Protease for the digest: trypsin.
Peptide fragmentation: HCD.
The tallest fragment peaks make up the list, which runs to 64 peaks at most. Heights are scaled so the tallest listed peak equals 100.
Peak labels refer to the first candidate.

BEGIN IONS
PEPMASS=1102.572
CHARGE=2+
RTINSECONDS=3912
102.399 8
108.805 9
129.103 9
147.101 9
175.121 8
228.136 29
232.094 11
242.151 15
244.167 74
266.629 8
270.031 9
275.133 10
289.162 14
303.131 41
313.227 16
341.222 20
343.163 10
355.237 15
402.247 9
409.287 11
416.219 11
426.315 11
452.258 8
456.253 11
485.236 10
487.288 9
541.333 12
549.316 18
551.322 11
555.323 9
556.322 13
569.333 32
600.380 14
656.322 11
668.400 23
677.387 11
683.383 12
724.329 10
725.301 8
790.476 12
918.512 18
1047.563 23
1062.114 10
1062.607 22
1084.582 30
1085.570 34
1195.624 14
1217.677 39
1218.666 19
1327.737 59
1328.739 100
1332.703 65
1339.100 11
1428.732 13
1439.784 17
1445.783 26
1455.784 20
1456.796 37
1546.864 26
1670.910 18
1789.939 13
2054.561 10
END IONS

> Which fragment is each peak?
303.13: b4
1217.68: y10
1047.56: y8
549.32: y4
918.51: y7
289.16: y2
416.22: b5
232.09: b3
402.25: y3
175.12: y1

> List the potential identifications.
  SSGAINETLNGIEQLQFINR: 99%

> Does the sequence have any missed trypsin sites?
Zero.